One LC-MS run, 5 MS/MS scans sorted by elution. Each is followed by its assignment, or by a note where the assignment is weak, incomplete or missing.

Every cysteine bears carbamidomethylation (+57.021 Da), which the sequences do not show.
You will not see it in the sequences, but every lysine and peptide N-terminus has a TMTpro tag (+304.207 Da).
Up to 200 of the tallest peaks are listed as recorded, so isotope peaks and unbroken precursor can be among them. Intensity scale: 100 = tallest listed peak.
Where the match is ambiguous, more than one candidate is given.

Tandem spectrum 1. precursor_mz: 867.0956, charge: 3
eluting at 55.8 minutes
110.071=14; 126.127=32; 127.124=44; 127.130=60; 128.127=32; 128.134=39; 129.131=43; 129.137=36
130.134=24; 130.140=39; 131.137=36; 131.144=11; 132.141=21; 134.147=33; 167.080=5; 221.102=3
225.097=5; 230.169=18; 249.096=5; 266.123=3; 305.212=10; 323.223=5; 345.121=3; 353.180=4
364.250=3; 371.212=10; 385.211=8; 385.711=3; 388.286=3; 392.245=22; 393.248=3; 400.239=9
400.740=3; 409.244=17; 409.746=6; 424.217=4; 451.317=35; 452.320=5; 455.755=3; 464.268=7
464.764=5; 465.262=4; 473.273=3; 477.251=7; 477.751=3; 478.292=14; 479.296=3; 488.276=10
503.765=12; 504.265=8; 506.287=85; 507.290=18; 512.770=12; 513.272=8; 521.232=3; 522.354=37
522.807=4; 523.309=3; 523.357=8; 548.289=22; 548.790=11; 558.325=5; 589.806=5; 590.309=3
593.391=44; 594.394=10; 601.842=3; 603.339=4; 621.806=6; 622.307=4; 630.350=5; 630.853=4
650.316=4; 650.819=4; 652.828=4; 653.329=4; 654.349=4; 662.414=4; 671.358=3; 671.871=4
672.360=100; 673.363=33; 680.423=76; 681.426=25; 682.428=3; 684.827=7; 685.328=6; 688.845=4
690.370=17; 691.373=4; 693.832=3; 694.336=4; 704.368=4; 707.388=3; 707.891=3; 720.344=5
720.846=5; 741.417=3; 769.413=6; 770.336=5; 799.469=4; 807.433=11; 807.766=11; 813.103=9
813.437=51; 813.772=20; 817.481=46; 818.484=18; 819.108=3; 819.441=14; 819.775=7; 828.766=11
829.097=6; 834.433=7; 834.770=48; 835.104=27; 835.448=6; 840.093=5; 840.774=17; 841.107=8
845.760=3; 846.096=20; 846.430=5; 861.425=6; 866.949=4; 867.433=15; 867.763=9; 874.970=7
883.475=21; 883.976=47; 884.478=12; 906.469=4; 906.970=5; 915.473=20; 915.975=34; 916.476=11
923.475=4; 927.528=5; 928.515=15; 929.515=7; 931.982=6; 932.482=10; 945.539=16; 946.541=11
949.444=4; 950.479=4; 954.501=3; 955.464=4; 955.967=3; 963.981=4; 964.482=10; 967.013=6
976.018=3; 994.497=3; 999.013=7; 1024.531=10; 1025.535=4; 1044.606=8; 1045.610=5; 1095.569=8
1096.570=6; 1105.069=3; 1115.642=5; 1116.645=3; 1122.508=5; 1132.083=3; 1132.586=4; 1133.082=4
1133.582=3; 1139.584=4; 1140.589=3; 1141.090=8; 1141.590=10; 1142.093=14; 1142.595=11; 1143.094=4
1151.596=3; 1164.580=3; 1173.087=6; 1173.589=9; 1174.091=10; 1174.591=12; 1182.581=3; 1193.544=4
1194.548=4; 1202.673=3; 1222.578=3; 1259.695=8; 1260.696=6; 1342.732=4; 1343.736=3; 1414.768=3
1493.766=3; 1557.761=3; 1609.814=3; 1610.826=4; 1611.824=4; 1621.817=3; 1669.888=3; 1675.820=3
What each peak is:
y1 +K: 451.32
y2 +A: 522.35
y3 +A: 593.39
y4 +S: 680.42
y5 +H: 817.48
y5(2+): 409.24
y6 +Q: 945.54
y6(2+): 473.27
y7 +V: 1044.61
y7(2+): 522.81
y8 +A: 1115.64
y8(2+): 558.33
y9 +S: 1202.67
y9(2+): 601.84
y10 +G: 1259.70
y10(2+): 630.35
y16(2+): 915.47
b1 +S: 392.25
b2 +N: 506.29
b3 +P: 603.34
b4 +S(+79.97): 770.34
b8: 1122.51
b9 +A: 1193.54
y4-18: 662.41
y5-18: 799.47
y5-18(2+): 400.24
y6-18: 927.53
y6-17: 928.52
y6-18(2+): 464.27
y6-17(2+): 464.76
y11-64: 1342.73
y16-64(2+): 883.48
y16-18(2+): 906.47
b2-18: 488.28
b4-98: 672.36
b5-98: 769.41
b8-98: 1024.53
b9-98: 1095.57
a1: 364.25
a2: 478.29
parent-98(3+): 834.43
parent-64(3+): 845.76
parent-17(3+): 861.43
HS internal: 225.10
QH internal: 266.12
PPSA internal: 353.18
PPSAA internal: 424.22
Imm-H: 110.07
cleaved tag: 305.21
reporter: 126.13
reporter: 127.12
reporter: 127.13
reporter: 128.13
reporter: 128.13
reporter: 129.13
reporter: 129.14
reporter: 130.13
reporter: 130.14
reporter: 131.14
reporter: 131.14
reporter: 132.14
reporter: 134.15
b1 13C: 393.25
y5-18(2+) 13C: 400.74
y5(2+) 13C: 409.75
y1 13C: 452.32
y6-17(2+) 13C: 465.26
a2 13C: 479.30
b2 13C: 507.29
y7(2+) 13C: 523.31
y2 13C: 523.36
y3 13C: 594.39
y10(2+) 13C: 630.85
b4-98 13C: 673.36
y4 13C: 681.43
y4 13C2: 682.43
y5 13C: 818.48
y16-18(2+) 13C: 906.97
y16(2+) 13C: 915.98
y16(2+) 13C2: 916.48
y6-17 13C: 929.52
y6 13C: 946.54
b8-98 13C: 1025.54
y7 13C: 1045.61
b9-98 13C: 1096.57
y8 13C: 1116.65
b9 13C: 1194.55
y10 13C: 1260.70
y11-64 13C: 1343.74
Putative peptide: SNPS(+79.97)PPSAAM(+15.99)GSAVQHSAAK
Probability correct: 95%
Also possible: SNPSPPS(+79.97)AAM(+15.99)GSAVQHSAAK - 5%
Same sequence; the site is what is uncertain.
Mass error: -4.2 ppm
Cleavages seen: 16 of 19

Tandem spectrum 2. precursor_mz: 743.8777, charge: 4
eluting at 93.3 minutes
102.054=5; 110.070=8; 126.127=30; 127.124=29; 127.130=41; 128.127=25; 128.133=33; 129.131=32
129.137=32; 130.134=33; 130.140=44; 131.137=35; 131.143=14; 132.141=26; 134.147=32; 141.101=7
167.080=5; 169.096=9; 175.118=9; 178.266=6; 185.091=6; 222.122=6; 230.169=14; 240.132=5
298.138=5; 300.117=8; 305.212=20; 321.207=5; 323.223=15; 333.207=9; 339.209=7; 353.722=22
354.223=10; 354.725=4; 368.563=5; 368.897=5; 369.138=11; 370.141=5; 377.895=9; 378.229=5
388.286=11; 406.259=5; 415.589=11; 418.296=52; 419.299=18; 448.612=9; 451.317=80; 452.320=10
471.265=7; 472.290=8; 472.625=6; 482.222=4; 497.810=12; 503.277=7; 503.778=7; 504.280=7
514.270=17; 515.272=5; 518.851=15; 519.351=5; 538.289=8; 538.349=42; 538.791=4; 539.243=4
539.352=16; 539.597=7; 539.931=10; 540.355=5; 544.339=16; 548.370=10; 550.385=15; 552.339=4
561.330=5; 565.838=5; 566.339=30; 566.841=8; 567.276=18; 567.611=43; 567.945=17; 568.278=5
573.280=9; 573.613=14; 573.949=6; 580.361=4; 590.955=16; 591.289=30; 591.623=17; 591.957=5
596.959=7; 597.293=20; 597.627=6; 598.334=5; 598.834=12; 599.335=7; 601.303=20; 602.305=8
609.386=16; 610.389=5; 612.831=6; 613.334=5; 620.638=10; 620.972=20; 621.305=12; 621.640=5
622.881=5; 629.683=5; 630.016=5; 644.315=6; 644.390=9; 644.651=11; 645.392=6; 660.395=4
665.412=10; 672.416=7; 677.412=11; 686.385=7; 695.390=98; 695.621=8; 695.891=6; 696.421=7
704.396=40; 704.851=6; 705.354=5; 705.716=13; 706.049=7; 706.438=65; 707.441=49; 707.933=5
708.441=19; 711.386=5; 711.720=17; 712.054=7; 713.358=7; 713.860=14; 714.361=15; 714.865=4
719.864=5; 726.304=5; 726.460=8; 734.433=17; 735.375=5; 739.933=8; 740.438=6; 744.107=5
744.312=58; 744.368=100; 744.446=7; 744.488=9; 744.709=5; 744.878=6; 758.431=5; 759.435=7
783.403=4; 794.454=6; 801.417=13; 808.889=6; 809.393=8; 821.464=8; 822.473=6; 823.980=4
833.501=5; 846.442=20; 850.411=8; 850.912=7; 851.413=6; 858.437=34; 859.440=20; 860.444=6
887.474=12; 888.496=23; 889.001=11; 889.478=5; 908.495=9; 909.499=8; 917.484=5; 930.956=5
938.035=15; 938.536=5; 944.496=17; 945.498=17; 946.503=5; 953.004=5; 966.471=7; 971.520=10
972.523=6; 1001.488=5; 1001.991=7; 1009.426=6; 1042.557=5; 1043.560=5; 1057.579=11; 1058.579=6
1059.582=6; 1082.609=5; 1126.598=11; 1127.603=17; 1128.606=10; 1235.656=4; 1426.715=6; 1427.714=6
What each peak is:
y1 +R: 175.12
y6: 514.27
y7 +S: 601.30
y9 +SL: 801.42
y10 +G: 858.44
y11 +L: 971.52
y12 +A: 1042.56
b13(2+): 808.89
b13(3+): 539.60
b14(3+) +T: 573.28
b15(3+) +A: 596.96
b16(3+) +A: 620.64
b17(3+) +A: 644.32
b18(2+) +A: 1001.49
b5-98: 783.40
b14-18(2+): 850.41
Imm-H: 110.07
cleaved tag: 305.21
reporter: 126.13
reporter: 127.12
reporter: 127.13
reporter: 128.13
reporter: 128.13
reporter: 129.13
reporter: 129.14
reporter: 130.13
reporter: 130.14
reporter: 131.14
reporter: 131.14
reporter: 132.14
reporter: 134.15
y6 13C: 515.27
b13(3+) 13C: 539.93
b14(3+) 13C: 573.61
b14(3+) 13C2: 573.95
y7 13C: 602.31
b16(3+) 13C: 620.97
b16(3+) 13C2: 621.31
b16(3+) 13C3: 621.64
b17(3+) 13C: 644.65
b13(2+) 13C: 809.39
b14-18(2+) 13C: 850.91
b14-18(2+) 13C2: 851.41
y10 13C: 859.44
y10 13C2: 860.44
y11 13C: 972.52
b18(2+) 13C: 1001.99
y12 13C: 1043.56
Putative peptide: GSQHS(+79.97)PTRPAAAATAAAALGSLSGPGGAR
Probability correct: 30%
Also possible: none in contention

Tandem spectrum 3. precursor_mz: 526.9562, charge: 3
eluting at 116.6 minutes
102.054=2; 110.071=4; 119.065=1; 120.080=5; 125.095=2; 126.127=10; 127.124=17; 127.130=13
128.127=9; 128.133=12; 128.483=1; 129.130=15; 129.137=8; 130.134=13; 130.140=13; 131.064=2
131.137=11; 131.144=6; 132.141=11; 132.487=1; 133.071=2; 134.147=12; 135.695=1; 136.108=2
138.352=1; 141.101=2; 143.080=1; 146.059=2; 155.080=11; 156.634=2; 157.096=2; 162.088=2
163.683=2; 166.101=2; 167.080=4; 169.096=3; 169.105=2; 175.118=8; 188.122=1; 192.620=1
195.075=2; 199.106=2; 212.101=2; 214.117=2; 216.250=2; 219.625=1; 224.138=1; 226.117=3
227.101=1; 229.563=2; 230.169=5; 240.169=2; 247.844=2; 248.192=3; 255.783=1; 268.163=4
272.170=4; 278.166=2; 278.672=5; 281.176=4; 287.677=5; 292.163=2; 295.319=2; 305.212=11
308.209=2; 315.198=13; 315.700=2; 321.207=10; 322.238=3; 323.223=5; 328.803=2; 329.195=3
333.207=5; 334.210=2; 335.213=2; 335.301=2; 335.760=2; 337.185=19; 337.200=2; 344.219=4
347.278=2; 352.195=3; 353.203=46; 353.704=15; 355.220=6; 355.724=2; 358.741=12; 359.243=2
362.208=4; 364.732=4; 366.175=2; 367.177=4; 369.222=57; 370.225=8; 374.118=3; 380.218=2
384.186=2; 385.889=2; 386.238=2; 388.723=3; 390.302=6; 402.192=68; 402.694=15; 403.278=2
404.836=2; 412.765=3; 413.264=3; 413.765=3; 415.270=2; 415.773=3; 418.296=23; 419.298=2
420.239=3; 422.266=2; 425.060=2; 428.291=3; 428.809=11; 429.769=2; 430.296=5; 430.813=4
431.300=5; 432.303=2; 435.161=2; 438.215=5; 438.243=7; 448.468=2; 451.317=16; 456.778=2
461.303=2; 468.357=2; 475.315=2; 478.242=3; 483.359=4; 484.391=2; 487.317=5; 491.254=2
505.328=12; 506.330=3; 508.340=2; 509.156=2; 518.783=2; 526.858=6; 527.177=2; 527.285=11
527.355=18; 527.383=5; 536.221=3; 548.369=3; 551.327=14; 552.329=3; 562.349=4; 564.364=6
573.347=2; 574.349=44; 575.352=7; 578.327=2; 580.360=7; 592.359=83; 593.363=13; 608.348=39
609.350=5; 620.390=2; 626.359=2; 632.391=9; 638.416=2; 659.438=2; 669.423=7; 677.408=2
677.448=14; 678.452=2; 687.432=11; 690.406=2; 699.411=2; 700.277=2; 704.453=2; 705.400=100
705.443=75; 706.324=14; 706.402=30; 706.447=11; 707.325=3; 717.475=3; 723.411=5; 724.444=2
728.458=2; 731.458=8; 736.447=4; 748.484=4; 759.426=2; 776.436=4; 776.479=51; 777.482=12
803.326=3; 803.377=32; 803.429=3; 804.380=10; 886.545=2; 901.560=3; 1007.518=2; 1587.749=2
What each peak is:
y1 +R: 175.12
y2 +P: 272.17
y3 +P: 369.22
y4 +S(+79.97): 536.22
y6 +GL: 706.32
y7 +P: 803.38
y7(2+): 402.19
b1 +I: 418.30
b2 +S: 505.33
b3 +S: 592.36
b4 +L: 705.44
b5 +A: 776.48
y3-17: 352.20
y4-98: 438.24
y4-98(2+): 219.63
y5-98: 551.33
y6-98: 608.35
y7-98: 705.40
y7-98(2+): 353.20
y8-98: 776.44
y8-98(2+): 388.72
b2-18: 487.32
b3-18: 574.35
b4-18: 687.43
a1: 390.30
a3: 564.36
a4: 677.45
a5: 748.48
AP-28 internal: 141.10
PG internal: 155.08
AP internal: 169.10
APG internal: 226.12
PGL internal: 268.16
PGLS(+79.97) internal: 435.16
cleaved tag: 305.21
reporter: 126.13
reporter: 127.12
reporter: 127.13
reporter: 128.13
reporter: 128.13
reporter: 129.13
reporter: 129.14
reporter: 130.13
reporter: 130.14
reporter: 131.14
reporter: 131.14
reporter: 132.14
reporter: 134.15
y7-98(2+) 13C: 353.70
y3 13C: 370.23
y7(2+) 13C: 402.69
b1 13C: 419.30
b2 13C: 506.33
y5-98 13C: 552.33
b3-18 13C: 575.35
b3 13C: 593.36
y6-98 13C: 609.35
a4 13C: 678.45
y7-98 13C: 706.40
b4 13C: 706.45
y6 13C: 707.33
b5 13C: 777.48
y7 13C: 804.38
Putative peptide: ISSLAPGLS(+79.97)PPR
Probability correct: 99%
Also possible: none in contention
Mass error: -2.2 ppm
Cleavages seen: 10 of 11

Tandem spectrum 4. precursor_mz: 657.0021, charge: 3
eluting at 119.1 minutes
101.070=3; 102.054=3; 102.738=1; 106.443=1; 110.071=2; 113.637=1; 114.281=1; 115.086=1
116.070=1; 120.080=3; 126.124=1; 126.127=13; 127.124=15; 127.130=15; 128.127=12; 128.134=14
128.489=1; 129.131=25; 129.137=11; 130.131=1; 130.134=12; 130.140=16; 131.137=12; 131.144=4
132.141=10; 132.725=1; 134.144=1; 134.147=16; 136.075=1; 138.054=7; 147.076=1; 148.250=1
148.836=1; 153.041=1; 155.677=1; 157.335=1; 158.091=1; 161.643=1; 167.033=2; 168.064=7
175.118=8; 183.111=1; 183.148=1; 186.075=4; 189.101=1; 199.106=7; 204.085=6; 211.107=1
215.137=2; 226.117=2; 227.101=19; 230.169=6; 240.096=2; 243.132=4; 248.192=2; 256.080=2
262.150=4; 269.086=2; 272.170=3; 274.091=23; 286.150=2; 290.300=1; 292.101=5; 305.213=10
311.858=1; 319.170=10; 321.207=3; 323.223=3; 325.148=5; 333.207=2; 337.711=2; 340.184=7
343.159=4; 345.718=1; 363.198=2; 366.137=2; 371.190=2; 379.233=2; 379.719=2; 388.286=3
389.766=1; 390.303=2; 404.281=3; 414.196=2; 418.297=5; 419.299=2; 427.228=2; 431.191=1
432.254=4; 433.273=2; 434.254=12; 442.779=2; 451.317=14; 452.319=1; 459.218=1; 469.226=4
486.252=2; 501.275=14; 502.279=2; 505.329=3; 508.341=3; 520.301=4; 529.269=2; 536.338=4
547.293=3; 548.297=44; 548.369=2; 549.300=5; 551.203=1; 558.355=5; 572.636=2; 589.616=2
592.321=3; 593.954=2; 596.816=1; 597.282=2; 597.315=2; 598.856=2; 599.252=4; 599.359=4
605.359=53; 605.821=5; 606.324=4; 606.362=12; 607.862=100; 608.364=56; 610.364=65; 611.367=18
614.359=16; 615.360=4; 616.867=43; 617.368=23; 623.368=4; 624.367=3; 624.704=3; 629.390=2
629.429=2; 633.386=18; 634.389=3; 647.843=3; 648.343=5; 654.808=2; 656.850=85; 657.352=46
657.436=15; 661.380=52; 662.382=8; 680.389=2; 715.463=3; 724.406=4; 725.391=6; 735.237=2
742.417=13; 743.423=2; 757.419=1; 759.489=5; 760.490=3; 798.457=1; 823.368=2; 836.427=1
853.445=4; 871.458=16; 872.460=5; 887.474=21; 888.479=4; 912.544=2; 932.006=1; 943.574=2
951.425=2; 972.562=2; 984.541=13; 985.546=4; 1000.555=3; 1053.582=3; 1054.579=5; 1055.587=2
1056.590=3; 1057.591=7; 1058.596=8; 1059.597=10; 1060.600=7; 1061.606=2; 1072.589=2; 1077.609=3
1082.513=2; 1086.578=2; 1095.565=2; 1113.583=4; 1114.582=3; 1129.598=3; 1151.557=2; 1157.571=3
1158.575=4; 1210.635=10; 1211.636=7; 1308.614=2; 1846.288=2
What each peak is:
y1 +R: 175.12
y2 +S: 262.15
y3 +G: 319.17
y4 +I: 432.25
y5 +S(+79.97): 599.25
y9: 1082.51
y11 +PE: 1308.61
y11(2+): 654.81
b1 +E: 434.25
b2 +N: 548.30
b3 +I: 661.38
b5 +PE: 887.47
b6 +L: 1000.56
b7 +E: 1129.60
y1-17: 158.09
y5-98: 501.28
y6-98: 614.36
y7-98: 742.42
y7-17: 823.37
y8-98: 871.46
y8-18: 951.43
y9-98: 984.54
y10-98: 1113.58
y10-18(2+): 597.28
y11-98: 1210.64
y11-98(2+): 605.82
a2: 520.30
a3: 633.39
a6: 972.56
IPE internal: 340.18
LEQ internal: 371.19
PELE internal: 469.23
Imm-Q: 101.07
Imm-E: 102.05
cleaved tag: 305.21
reporter: 126.12
reporter: 126.13
reporter: 127.12
reporter: 127.13
reporter: 128.13
reporter: 128.13
reporter: 129.13
reporter: 129.14
reporter: 130.13
reporter: 130.13
reporter: 130.14
reporter: 131.14
reporter: 131.14
reporter: 132.14
reporter: 134.14
reporter: 134.15
y5-98 13C: 502.28
b2 13C: 549.30
y11-98(2+) 13C: 606.32
y6-98 13C: 615.36
a3 13C: 634.39
b3 13C: 662.38
y7-98 13C: 743.42
y8-98 13C: 872.46
b5 13C: 888.48
y9-98 13C: 985.55
y10-98 13C: 1114.58
y11-98 13C: 1211.64
Putative peptide: ENIPELEQLS(+79.97)IGSR
Probability correct: 99%
Also possible: none in contention
Mass error: -2.3 ppm
Cleavages seen: 11 of 13

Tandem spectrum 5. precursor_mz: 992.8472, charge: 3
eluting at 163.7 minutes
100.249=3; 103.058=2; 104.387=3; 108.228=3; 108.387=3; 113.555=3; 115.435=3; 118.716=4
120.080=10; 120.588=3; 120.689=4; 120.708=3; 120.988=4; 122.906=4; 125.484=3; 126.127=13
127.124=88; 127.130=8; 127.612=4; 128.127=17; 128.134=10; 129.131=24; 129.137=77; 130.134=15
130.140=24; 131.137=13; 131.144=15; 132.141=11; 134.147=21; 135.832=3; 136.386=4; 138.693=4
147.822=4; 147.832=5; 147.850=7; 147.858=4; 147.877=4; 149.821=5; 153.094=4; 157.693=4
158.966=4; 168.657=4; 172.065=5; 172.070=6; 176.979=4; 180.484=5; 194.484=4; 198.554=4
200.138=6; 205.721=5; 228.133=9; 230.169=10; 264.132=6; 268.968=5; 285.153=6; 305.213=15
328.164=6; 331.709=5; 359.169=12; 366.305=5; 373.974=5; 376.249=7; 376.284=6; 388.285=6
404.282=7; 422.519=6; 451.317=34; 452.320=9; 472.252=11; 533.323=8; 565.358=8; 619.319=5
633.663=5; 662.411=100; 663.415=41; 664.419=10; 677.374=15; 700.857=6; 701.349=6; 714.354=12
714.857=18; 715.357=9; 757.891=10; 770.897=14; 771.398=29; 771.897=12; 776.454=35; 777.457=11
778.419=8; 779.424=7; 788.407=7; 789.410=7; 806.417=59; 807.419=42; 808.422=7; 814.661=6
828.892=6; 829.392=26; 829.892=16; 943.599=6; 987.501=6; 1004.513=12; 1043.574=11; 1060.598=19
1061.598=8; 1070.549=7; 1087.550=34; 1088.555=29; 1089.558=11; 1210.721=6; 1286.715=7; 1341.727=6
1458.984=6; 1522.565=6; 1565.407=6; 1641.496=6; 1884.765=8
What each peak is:
y1 +K: 451.32
y2 +N: 565.36
y3 +P: 662.41
y3(2+): 331.71
y4 +N: 776.45
y7 +GNL: 1060.60
b1 +V: 404.28
b2 +E: 533.32
b4 +GS: 677.37
b5 +E: 806.42
b7 +PT: 1004.51
y7-17: 1043.57
b5-18: 788.41
b8-98: 1087.55
a1: 376.28
a5: 778.42
GN internal: 172.07
NL-28 internal: 200.14
NL internal: 228.13
IGN internal: 285.15
PFN internal: 359.17
PFNL internal: 472.25
PFNLF internal: 619.32
Imm-F: 120.08
cleaved tag: 305.21
reporter: 126.13
reporter: 127.12
reporter: 127.13
reporter: 128.13
reporter: 128.13
reporter: 129.13
reporter: 129.14
reporter: 130.13
reporter: 130.14
reporter: 131.14
reporter: 131.14
reporter: 132.14
reporter: 134.15
y1 13C: 452.32
y3 13C: 663.42
y3 13C2: 664.42
y4 13C: 777.46
a5 13C: 779.42
b5-18 13C: 789.41
b5 13C: 807.42
b5 13C2: 808.42
y7 13C: 1061.60
b8-98 13C: 1088.56
b8-98 13C2: 1089.56
Putative peptide: VEGSEPTT(+79.97)PFNLFIGNLNPNK
Probability correct: 98%
Also possible: none in contention
Mass error: -3.1 ppm
Cleavages seen: 10 of 20

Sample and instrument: Cleaved with trypsin. Fragmentation: HCD.